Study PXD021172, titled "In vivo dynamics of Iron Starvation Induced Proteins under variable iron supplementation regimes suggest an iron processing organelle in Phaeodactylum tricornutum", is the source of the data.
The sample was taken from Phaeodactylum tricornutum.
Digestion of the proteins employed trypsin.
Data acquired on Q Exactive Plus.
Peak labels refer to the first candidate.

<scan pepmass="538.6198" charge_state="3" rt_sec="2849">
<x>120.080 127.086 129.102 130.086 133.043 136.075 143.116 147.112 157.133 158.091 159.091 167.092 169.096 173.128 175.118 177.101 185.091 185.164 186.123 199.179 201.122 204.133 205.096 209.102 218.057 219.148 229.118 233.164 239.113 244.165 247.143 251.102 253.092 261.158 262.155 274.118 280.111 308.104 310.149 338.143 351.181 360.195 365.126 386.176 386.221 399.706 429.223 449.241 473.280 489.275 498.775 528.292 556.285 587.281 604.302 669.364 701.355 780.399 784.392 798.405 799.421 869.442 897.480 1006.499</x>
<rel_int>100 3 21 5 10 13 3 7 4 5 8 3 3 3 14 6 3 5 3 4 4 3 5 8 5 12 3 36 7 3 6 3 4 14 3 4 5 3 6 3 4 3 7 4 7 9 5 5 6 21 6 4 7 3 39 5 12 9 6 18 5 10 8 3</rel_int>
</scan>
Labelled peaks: y1+ +R 175.118, y5+ 489.275, y6+ +N[Deamidated] 604.302, y7+ +P 701.355, y7++ 351.181, y8+ +P 798.405, y8++ 399.706, y9+ +A 869.442, y10+ +H 1006.499, b2+ +LF 261.158, y1-NH3+ 158.091, y6-NH3+ 587.281, y8-H2O+ 780.399, a2+ 233.164, internal AP 169.096, internal HA 209.102, internal FV-CO 219.148, internal TH 239.113, internal FV 247.143, internal THA 310.149, Imm-F 120.080
Call: LFVFTHAPPN[Deamidated]GSGLR
Conf.: confident, 99%
Mods: deamidation on N10; Chemical formula: C75H112N20O20; Monoisotopic mass: 1612.8362 Da; Share of listed intensity explained: 60%; Bonds covered: 8 of 14; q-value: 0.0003; Protein match: Calcineurin-like phosphoesterase domain-containing protein (PTTT1_LOCUS41649, A0A8J9SC46); Residues: 212-226; Protein's organism: Phaeodactylum tricornutum; Observed mass: 1612.838 Da